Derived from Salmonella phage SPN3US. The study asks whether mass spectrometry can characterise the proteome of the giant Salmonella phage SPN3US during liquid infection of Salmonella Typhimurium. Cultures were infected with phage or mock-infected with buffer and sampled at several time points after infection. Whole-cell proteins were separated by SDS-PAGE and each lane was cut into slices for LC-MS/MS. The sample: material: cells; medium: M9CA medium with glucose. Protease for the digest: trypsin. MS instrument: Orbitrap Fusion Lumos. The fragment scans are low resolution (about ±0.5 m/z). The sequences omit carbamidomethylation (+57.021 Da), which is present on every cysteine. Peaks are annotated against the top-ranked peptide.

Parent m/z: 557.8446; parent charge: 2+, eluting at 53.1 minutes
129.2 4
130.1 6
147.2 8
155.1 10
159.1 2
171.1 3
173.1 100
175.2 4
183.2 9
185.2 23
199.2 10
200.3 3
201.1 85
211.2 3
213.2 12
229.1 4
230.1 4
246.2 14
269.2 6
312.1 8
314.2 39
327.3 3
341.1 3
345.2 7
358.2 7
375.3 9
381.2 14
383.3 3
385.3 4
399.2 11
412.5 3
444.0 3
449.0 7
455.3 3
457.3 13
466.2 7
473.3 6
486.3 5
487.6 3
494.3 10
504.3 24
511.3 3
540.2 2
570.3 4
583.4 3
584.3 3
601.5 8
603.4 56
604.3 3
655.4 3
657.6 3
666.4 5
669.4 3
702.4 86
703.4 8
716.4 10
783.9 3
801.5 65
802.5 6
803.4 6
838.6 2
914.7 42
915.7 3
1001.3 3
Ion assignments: {"y1": 147.2, "y2": 246.2, "y3": 345.2, "y4": 473.3, "y5": 601.5, "y6": 702.4, "y7": 801.5, "y8": 914.7, "b2": 201.1, "b3": 314.2, "y1-H2O": 129.2, "y1-NH3": 130.1, "y2-NH3": 229.1, "y3-H2O": 327.3, "y4-H2O": 455.3, "b2-H2O": 183.2, "a2": 173.1, "a4": 385.3, "y6+i": 703.4, "y7+i": 802.5, "y8+i": 915.7}
Hits:
* SLLVTQQVVK: near certain, 99%
Modified residues: none
Calculated mass: 1113.6758 Da
Error: -1.0 ppm
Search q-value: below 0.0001
Protein match: Putative virion structural protein 8 (SPN3US_0081, G5DEH4)
Position in protein: 635-644
Protein's organism: Salmonella phage
Precursor neutral mass: 1113.675 Da
Stretches of unproven order: S1-L2